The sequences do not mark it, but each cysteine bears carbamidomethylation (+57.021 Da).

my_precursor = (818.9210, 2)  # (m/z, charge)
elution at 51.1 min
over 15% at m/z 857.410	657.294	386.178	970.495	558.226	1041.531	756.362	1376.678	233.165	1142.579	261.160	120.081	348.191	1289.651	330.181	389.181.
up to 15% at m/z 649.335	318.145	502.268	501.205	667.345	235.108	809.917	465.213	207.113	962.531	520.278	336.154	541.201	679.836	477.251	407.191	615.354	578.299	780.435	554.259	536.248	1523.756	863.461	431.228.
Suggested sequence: IFSFTALTVVGDGN[Ammonia-loss]GR [fair]
Measured neutral mass: 1635.827 Da
Peak identities: imm. F (120.081); internal FS-CO (207.113); a2 (233.165); internal FS (235.108); b2 (261.160); internal SFT-H2O (318.145); b3-H2O (330.181); internal SFT (336.154); b3 (348.191); y4 (386.178); internal SFTA (407.191); b4-H2O (477.251); y5 (501.205); y6-NH3 (541.201); y6 (558.226); b5-H2O (578.299); b6-H2O (649.335); y7 (657.294); b6 (667.345); y14-H2O^2 (679.836); y8 (756.362); b7 (780.435); p-H2O^2 (809.917); y9 (857.410); b8-H2O (863.461); b9-H2O (962.531); y10 (970.495); y11 (1041.531); y12 (1142.579); y13 (1289.651); y14 (1376.678); y15 (1523.756)

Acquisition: Sample conditions: method: data-dependent acquisition. Enzymatic digestion was performed using trypsin. The fragments were produced by HCD.